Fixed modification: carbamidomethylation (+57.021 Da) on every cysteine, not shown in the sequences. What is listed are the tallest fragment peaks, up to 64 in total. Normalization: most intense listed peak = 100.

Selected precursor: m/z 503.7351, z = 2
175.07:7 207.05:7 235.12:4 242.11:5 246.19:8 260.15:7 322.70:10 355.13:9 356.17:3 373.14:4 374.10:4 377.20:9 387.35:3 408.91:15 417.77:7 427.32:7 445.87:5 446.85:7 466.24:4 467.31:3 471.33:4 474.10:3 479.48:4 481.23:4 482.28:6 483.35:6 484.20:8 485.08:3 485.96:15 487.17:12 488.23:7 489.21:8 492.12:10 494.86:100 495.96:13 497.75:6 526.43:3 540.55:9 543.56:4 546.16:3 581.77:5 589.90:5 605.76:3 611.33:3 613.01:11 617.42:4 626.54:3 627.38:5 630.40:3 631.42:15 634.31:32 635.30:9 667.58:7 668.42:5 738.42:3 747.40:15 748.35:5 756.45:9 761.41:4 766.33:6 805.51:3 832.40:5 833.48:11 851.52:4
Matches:
  DGSLEQMAR - 0.99
PTMs: none
Chemical formula: C39H67N13O16S
Precursor error: +0.7 ppm
Explained intensity: 47%
Bond coverage: 5 of 8
Source protein: Uncharacterized protein (CHLRE_01g027150v5, A0A2K3E6J0)
Observed mass: 1005.456 Da
Residues the ladder does not order: D1-S3, E5-Q6
Peak annotations:
175.07,y1
242.11,b3-H2O
246.19,y2
260.15,b3
355.13,b4-H2O
356.17,b4-H2O isotope
373.14,b4
377.20,y3
408.91,y7-H2O 2+
484.20,b5-H2O
485.08,b5-H2O isotope
494.86,precursor-H2O 2+
630.40,b6
634.31,y5
635.30,y5 isotope
747.40,y6
748.35,y6 isotope
761.41,b7
832.40,b8

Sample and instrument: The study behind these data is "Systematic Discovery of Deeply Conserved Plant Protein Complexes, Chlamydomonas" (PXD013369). In terms of species, the sample is from Chlamydomonas reinhardtii. Experimental condition: run type: fraction series; strain: UTEX 2337 (cell wall-less); material: whole cells; extract: nuclear extract (CelLytic PN kit); method: size exclusion fractionation (BioSep-SEC-s4000), Orbitrap Fusion; fraction: 27. Cleavage enzyme: trypsin. Fragment masses are of low resolution, good to about 0.5 m/z.